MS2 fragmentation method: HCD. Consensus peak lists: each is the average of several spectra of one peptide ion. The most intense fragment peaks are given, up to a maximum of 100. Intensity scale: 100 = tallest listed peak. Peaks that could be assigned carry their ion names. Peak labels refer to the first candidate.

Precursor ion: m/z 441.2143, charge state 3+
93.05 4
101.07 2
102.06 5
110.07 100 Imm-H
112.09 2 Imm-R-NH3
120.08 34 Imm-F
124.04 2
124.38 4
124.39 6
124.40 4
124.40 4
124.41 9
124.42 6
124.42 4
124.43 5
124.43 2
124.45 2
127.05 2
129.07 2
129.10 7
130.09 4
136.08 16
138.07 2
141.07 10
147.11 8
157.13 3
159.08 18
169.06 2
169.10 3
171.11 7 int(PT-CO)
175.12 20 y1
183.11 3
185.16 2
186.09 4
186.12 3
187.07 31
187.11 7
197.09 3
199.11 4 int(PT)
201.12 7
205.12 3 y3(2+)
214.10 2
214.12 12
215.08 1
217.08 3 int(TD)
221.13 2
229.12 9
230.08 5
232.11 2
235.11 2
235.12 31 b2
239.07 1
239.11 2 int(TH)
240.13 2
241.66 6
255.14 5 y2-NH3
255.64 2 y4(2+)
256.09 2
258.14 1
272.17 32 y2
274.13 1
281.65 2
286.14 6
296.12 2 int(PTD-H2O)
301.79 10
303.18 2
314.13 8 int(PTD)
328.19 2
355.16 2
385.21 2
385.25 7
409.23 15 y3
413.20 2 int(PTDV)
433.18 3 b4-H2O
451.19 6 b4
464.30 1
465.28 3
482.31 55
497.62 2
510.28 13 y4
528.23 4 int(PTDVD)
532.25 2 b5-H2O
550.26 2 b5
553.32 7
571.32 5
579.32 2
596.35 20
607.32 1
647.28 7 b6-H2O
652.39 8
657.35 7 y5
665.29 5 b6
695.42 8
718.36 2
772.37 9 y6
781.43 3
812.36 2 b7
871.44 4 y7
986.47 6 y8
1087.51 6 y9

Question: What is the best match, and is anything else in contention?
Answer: HPTDVDFTHPR
How sure: 99%